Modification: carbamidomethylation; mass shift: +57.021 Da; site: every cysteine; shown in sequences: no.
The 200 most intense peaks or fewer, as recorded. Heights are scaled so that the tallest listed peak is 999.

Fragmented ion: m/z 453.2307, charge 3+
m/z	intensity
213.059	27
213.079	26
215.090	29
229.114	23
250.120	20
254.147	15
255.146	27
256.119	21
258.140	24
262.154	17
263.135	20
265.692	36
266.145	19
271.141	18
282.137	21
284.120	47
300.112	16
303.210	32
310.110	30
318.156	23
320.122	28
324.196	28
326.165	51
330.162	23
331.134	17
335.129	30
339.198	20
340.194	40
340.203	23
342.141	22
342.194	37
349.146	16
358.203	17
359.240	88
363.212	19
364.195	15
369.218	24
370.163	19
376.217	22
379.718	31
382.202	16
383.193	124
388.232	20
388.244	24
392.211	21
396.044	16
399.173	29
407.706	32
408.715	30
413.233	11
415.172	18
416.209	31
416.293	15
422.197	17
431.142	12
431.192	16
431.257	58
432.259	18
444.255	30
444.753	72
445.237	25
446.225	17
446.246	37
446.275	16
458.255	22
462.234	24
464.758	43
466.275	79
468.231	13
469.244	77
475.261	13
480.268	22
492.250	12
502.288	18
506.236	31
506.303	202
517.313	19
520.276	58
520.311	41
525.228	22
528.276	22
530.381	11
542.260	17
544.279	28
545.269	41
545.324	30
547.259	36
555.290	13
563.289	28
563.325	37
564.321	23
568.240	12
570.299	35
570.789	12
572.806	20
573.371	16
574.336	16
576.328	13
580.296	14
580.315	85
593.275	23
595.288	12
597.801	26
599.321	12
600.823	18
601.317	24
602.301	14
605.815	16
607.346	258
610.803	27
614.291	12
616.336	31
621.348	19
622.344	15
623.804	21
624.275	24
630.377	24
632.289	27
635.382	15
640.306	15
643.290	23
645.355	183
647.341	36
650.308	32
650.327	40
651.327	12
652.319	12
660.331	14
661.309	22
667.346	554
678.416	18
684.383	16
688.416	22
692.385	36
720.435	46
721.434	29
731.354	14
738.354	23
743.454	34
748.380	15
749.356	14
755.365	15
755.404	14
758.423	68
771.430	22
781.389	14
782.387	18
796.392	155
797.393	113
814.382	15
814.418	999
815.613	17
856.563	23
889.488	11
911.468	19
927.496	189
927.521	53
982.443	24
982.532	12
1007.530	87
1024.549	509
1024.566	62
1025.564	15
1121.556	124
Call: FADPIFSNYKR (prob. 99%)
Modifications: none; Formula: C64H92N16O17; Theoretical neutral mass: 1356.6826 Da; Mass error: -9.1 ppm; Cleavages seen: 9 of 10
Peaks accounted for:
y2 303.210
y3 466.275
y4 580.315
y5 667.346
y6 814.418
y6++ 407.706
y7 927.496
y8 1024.566
y9++ 570.299
y10++ 605.815
b4 431.192
b5 544.279
y4-NH3 563.289
y5-NH3 650.327
y6-H2O 796.392
y8-NH3 1007.530
y9-H2O 1121.556
internal ADP 284.120
internal FSN 349.146
internal IFSN 462.234
y5-NH3 13C 651.327
y6-H2O 13C 797.393
y8 13C 1025.564

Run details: Proteolytic enzyme: trypsin.